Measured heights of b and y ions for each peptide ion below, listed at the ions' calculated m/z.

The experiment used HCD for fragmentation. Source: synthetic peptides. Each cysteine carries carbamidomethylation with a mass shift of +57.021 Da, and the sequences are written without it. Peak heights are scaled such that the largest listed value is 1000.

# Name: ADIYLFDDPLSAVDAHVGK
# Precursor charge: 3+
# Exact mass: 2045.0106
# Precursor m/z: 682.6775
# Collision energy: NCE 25
m/e | I(rel) | annotation
147.113 | 77 | y1
187.071 | 91 | b2
204.134 | 119 | y2
300.155 | 460 | b3
303.203 | 48 | y3
440.262 | 38 | y4
463.219 | 225 | b4
511.299 | 71 | y5
547.304 | 281 | y11 2+
576.303 | 141 | b5
604.817 | 163 | y12 2+
626.326 | 175 | y6
662.331 | 297 | y13 2+
725.394 | 132 | y7
735.865 | 1000 | y14 2+
792.407 | 847 | y15 2+
796.431 | 147 | y8
873.938 | 651 | y16 2+
883.463 | 197 | y9
930.481 | 139 | y17 2+
996.547 | 41 | y10
1093.600 | 191 | y11
1208.627 | 45 | y12

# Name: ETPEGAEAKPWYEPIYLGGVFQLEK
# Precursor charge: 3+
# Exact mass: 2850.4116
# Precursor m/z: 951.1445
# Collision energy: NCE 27
m/e | I(rel) | annotation
147.113 | 46 | y1
231.098 | 55 | b2
276.155 | 45 | y2
389.239 | 60 | y3
457.193 | 20 | b4
495.785 | 10 | y9 2+
514.214 | 13 | b5
517.298 | 59 | y4
577.316 | 20 | y10 2+
585.251 | 33 | b6
664.366 | 128 | y5
680.314 | 17 | b12 2+
682.385 | 308 | y12 2+
714.294 | 27 | b7
744.836 | 20 | b13 2+
763.435 | 40 | y6
785.331 | 40 | b8
793.362 | 33 | b14 2+
820.456 | 253 | y7
849.904 | 26 | b15 2+
877.478 | 1000 | y8
913.426 | 31 | b9
931.436 | 32 | b16 2+
970.004 | 53 | y16 2+
987.978 | 15 | b17 2+
990.562 | 388 | y9
1034.051 | 35 | y17 2+
1069.570 | 33 | y18 2+
1134.091 | 44 | y19 2+
1153.625 | 449 | y10
1169.609 | 42 | y20 2+
1196.558 | 21 | b11
1198.120 | 116 | y21 2+
1262.642 | 24 | y22 2+
1266.709 | 62 | y11
1311.168 | 181 | y23 2+
1359.622 | 38 | b12
1363.762 | 358 | y12
1488.664 | 118 | b13
1492.805 | 44 | y13
1655.868 | 11 | y14
1698.801 | 11 | b15
1939.000 | 36 | y16

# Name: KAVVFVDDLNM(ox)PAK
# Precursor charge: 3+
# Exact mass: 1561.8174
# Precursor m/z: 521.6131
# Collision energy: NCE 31
m/e | I(rel) | annotation
147.113 | 108 | y1
200.139 | 35 | b2
218.150 | 44 | y2
288.644 | 8 | y5 2+
299.208 | 128 | b3
315.203 | 455 | y3
322.710 | 11 | b6 2+
345.186 | 32 | y6 2+
398.276 | 347 | b4
462.238 | 129 | y4
545.345 | 1000 | b5
576.281 | 539 | y5
644.413 | 154 | b6
689.365 | 191 | y6
759.440 | 86 | b7
804.392 | 175 | y7
874.467 | 330 | b8
919.419 | 358 | y8
987.551 | 29 | b9
1018.487 | 29 | y9
1101.594 | 11 | b10

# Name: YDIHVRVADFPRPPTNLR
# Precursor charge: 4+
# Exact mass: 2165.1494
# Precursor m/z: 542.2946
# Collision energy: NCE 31
m/e | I(rel) | annotation
175.119 | 319 | y1
279.098 | 180 | b2
349.203 | 56 | y6 2+
392.709 | 43 | b6 2+
475.780 | 89 | y8 2+
513.623 | 151 | y13 3+
529.241 | 30 | b4
535.275 | 60 | b9 2+
546.646 | 302 | y14 3+
549.314 | 980 | y9 2+
592.332 | 660 | y15 3+
600.346 | 685 | y5
606.828 | 66 | y10 2+
608.809 | 32 | b10 2+
630.027 | 675 | y16 3+
642.346 | 99 | y11 2+
668.369 | 1000 | y17 3+
691.881 | 146 | y12 2+
697.399 | 189 | y6
735.386 | 34 | b12 2+
853.500 | 35 | y7

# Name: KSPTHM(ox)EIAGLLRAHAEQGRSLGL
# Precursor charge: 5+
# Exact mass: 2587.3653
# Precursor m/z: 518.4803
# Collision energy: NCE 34
m/e | I(rel) | annotation
132.102 | 1000 | y1
157.097 | 166 | b3 2+
189.123 | 475 | y2
216.134 | 138 | b2
276.150 | 129 | b5 2+
349.668 | 113 | b6 2+
365.714 | 30 | y7 2+
414.189 | 104 | b7 2+
465.754 | 96 | y9 2+
470.731 | 56 | b8 2+
484.266 | 52 | b13 3+
507.627 | 36 | y14 3+
534.283 | 91 | y10 2+
550.313 | 82 | y16 3+
551.294 | 157 | b5
553.631 | 72 | b15 3+
569.802 | 54 | y11 2+
588.008 | 45 | y17 3+
591.303 | 55 | b11 2+
602.362 | 524 | y6
647.845 | 52 | b12 2+
647.852 | 52 | y12 2+
704.394 | 154 | y13 2+
730.421 | 614 | y7
760.936 | 57 | y14 2+
761.414 | 100 | b14 2+
789.447 | 313 | y15 2+
824.966 | 285 | y16 2+
859.463 | 119 | y8
881.508 | 81 | y17 2+
930.500 | 52 | y9

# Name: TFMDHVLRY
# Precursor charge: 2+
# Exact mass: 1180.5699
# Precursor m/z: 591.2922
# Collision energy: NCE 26
m/e | I(rel) | annotation
182.081 | 243 | y1
249.123 | 622 | b2
338.182 | 166 | y2
344.200 | 137 | y5 2+
380.164 | 65 | b3
401.714 | 115 | y6 2+
451.266 | 279 | y3
467.234 | 785 | y7 2+
495.191 | 92 | b4
500.755 | 473 | b8 2+
540.768 | 435 | y8 2+
550.335 | 261 | y4
632.250 | 119 | b5
687.394 | 522 | y5
731.318 | 145 | b6
802.421 | 570 | y6
844.402 | 85 | b7
933.461 | 1000 | y7
1080.530 | 34 | y8

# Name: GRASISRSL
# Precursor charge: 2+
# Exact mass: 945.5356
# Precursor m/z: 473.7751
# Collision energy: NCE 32
m/e | I(rel) | annotation
132.102 | 175 | y1
214.130 | 266 | b2
219.134 | 331 | y2
243.145 | 14 | b5 2+
285.167 | 51 | b3
286.661 | 16 | b6 2+
331.695 | 18 | y6 2+
364.712 | 675 | b7 2+
372.199 | 109 | b4
375.235 | 55 | y3
408.228 | 326 | b8 2+
462.267 | 407 | y4
485.283 | 352 | b5
572.315 | 265 | b6
575.351 | 251 | y5
662.383 | 572 | y6
733.420 | 1000 | y7

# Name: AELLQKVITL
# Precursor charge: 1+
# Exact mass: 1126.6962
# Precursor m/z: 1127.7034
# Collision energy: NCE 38
m/e | I(rel) | annotation
201.087 | 717 | b2
314.171 | 1000 | b3
427.255 | 182 | b4
555.314 | 77 | b5
683.409 | 45 | b6
782.477 | 221 | b7

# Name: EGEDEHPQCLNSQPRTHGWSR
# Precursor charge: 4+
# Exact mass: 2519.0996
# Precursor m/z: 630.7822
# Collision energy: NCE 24
m/e | I(rel) | annotation
187.071 | 37 | b2
253.130 | 12 | y4 2+
404.539 | 36 | y10 3+
431.141 | 16 | b4
442.553 | 55 | y11 3+
448.230 | 14 | y3
480.248 | 48 | y12 3+
498.760 | 321 | y8 2+
505.252 | 49 | y4
533.592 | 58 | y13 3+
562.789 | 91 | y9 2+
606.305 | 540 | y10 2+
608.629 | 333 | y15 3+
654.315 | 229 | y16 3+
663.327 | 1000 | y11 2+
697.329 | 171 | y17 3+
719.869 | 257 | y12 2+
735.672 | 451 | y18 3+
778.686 | 139 | y19 3+
797.693 | 183 | y20 3+
799.884 | 178 | y13 2+
912.440 | 59 | y15 2+